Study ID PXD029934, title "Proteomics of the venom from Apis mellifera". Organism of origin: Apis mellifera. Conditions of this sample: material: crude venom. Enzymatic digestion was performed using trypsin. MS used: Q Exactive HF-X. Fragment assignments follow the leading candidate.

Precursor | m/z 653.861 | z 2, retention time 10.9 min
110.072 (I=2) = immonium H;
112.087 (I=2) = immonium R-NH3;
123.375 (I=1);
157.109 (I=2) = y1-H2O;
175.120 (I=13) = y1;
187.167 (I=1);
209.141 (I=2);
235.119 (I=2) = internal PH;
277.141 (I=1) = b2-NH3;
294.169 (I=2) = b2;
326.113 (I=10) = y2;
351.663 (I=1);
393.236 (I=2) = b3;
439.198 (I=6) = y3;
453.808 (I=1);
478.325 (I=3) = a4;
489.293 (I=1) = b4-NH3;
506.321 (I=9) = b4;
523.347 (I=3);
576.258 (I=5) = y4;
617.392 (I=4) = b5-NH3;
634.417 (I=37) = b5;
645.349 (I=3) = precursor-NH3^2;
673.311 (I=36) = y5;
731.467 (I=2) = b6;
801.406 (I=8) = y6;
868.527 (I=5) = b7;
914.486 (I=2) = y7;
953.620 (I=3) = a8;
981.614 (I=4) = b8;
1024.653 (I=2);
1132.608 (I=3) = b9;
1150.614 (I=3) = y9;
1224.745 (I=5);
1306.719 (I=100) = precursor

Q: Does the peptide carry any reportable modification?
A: Yes, the peptide has trioxidation on C9.

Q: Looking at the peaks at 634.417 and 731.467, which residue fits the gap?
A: The gap equals 97.050 and corresponds to proline (P), which has a residue mass of 97.053.

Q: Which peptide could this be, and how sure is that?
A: RHVIKPHIC[Trioxidation]R (prob. 90%)

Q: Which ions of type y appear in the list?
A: y1, y2, y3, y4, y5, y6, y7 and y9.